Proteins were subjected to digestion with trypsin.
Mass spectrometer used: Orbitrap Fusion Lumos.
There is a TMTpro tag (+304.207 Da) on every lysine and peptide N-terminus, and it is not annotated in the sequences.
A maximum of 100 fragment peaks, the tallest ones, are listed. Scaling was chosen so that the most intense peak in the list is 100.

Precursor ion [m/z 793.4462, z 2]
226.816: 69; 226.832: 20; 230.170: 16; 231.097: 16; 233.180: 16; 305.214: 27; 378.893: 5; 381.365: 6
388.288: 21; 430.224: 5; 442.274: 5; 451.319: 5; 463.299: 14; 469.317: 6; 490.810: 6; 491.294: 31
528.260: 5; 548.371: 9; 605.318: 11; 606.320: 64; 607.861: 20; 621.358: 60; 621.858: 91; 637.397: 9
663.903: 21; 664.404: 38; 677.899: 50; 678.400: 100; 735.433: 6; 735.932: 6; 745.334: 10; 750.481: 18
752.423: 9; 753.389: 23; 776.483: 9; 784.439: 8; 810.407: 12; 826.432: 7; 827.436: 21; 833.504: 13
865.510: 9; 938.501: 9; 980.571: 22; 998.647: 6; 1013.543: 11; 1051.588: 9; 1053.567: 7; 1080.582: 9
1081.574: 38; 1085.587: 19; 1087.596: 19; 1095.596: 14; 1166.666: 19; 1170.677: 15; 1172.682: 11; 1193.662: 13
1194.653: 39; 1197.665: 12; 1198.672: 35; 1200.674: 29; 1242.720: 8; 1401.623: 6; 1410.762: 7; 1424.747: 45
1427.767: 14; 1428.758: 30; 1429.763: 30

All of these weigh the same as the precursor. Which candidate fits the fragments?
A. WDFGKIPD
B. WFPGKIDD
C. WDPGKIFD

WDFGKIPD, labeled A. Series b and y, matched ions: 12 for A, 2 for B and 4 for C.

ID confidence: 0.99
Explained peaks: 678.40 -> b6^2+, 621.86 -> b5^2+, 606.32 -> b2, 491.29 -> b1, 305.21 -> cleaved tag, 753.39 -> b3, 980.57 -> y6, 750.48 -> internal-FGKI, 231.10 -> y2, 1095.60 -> y7, 463.30 -> a1, 833.50 -> y5, 810.41 -> b4, 752.42 -> internal-DFGK, 776.48 -> y4, 637.40 -> internal-FGK, 784.44 -> parent-H2O^2+, 1242.72 -> b5